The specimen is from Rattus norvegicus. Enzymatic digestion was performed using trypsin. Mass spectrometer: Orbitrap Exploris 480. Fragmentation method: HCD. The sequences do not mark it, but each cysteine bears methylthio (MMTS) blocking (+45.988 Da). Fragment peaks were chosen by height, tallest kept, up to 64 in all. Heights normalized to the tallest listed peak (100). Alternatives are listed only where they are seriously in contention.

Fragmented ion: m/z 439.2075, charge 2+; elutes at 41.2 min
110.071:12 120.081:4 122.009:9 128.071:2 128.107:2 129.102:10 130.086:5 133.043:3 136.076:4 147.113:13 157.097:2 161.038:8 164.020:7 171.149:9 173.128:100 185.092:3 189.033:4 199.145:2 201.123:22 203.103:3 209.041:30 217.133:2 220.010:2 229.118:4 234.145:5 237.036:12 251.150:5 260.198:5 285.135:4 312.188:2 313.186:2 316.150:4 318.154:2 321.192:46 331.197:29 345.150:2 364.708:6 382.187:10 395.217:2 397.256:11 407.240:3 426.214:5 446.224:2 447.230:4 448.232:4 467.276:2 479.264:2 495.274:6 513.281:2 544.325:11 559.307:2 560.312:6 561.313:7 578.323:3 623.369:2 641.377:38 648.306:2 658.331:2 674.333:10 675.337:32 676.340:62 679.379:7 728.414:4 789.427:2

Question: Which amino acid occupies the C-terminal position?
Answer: The residue is lysine (K).

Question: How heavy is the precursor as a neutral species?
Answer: First m/z − 1.00728, then × 2: 876.400 Da.

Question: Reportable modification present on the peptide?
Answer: None to report.

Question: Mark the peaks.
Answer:
| m/z | ion |
|---|---|
| 110.071 | Imm-H |
| 120.081 | Imm-F |
| 122.009 | a1 |
| 129.102 | y1-H2O |
| 130.086 | y1-NH3 |
| 147.113 | y1 |
| 209.041 | a2 |
| 237.036 | b2 |
| 260.198 | y2 |
| 321.192 | y5^2 |
| 364.708 | y6^2 |
| 382.187 | int. PFH |
| 397.256 | y3 |
| 495.274 | int. PFHL |
| 544.325 | y4 |
| 641.377 | y5 |
| 728.414 | y6 |

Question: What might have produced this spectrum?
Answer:
- CSPFHLK	0.99

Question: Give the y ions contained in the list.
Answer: y1, y2, y3, y4, y5 and y6.

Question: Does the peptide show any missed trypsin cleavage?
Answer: No missed cleavages.

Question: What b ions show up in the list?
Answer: b2.